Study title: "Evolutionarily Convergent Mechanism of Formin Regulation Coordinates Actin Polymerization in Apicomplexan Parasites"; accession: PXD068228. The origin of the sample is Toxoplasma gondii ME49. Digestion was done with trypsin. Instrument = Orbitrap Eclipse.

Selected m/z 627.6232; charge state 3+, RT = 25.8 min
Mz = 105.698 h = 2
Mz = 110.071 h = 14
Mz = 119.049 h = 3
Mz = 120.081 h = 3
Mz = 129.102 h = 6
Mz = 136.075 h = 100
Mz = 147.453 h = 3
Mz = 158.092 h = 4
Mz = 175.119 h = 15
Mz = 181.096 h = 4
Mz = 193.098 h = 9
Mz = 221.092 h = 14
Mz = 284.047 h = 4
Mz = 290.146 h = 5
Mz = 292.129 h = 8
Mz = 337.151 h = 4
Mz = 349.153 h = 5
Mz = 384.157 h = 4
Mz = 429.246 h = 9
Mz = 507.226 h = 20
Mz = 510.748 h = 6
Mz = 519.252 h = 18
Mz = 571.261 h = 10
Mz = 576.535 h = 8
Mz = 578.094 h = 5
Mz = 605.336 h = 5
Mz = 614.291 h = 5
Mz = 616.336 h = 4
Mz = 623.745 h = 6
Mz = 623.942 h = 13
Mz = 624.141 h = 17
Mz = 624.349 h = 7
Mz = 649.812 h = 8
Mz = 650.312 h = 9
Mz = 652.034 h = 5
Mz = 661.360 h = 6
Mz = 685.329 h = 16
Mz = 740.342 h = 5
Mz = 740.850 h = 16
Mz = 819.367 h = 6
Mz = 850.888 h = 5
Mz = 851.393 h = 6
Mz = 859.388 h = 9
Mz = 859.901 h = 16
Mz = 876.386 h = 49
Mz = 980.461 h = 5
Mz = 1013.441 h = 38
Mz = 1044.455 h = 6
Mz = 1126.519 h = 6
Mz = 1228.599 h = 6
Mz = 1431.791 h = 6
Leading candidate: YGYQAATLHGGQDQTDR - 99%
Molecular formula: C79H117N25O29 | Precursor mass error: +1.5 ppm | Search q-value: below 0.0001 | Protein's organism: Toxoplasma gondii | Observed mass: 1879.848 Da | Residues whose order the peaks leave open: G11-D13, Q14-T15
Fragment annotation: 110.071 [Imm-H]; 136.075 [Imm-Y]; 158.092 [y1-NH3]; 175.119 [y1]; 193.098 [a2]; 221.092 [b2]; 290.146 [y2]; 292.129 [internal-YQ]; 349.153 [internal-GYQ]; 384.157 [b3]; 507.226 [y9(2+)]; 519.252 [y4]; 614.291 [y11(2+)]; 649.812 [y12(2+)]; 650.312 [y12(2+)+i]; 685.329 [y13(2+)]; 740.342 [y14-H2O(2+)]; 740.850 [y14-NH3(2+)]; 819.367 [y7]; 850.888 [y16-NH3(2+)]; 851.393 [b8-NH3]; 859.388 [y16(2+)]; 876.386 [y8]; 1013.441 [y9]; 1126.519 [y10]